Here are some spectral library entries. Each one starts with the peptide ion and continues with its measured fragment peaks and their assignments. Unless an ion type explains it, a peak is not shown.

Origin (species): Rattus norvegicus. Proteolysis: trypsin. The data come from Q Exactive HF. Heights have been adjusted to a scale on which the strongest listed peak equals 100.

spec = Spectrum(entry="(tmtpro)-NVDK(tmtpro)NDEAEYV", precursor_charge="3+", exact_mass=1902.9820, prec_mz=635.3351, peak_list=[(118.086, 8, "y1"), (136.076, 100, "imm. Y"), (281.150, 24, "y2"), (305.215, 18, "cleaved tag"), (419.257, 18, "b1"), (518.327, 14, "b2"), (633.352, 8, "b3"), (1065.655, 32, "b4"), (1179.697, 16, "b5"), (1294.725, 62, "b6"), (1395.774, 9, "a7"), (1423.767, 68, "b7"), (1466.810, 12, "a8"), (1494.804, 56, "b8"), (1595.851, 24, "a9"), (1605.826, 10, "b9-H2O"), (1623.847, 98, "b9")])
Probability: 99%

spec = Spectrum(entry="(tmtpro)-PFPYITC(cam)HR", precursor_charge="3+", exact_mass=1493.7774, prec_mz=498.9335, peak_list=[(110.071, 15, "imm. H"), (120.081, 11, "imm. F"), (136.076, 5, "imm. Y"), (158.092, 2, "y1-NH3"), (175.119, 16, "y1"), (233.128, 12, "internal PY-CO"), (261.123, 6, "internal PY"), (295.151, 6, "y2-NH3"), (305.214, 43, "cleaved tag"), (312.178, 5, "y2"), (455.182, 3, "y3-NH3"), (472.208, 10, "y3"), (521.340, 30, "a2"), (549.335, 100, "b2"), (556.229, 5, "y4-NH3"), (573.256, 49, "y4"), (646.389, 3, "b3"), (669.313, 4, "y5-NH3"), (686.340, 47, "y5"), (781.457, 11, "a4"), (809.451, 15, "b4"), (832.377, 4, "y6-NH3"), (849.403, 36, "y6"), (929.430, 2, "y7-NH3"), (946.456, 24, "y7"), (1093.524, 2, "y8")])
Probability: 99%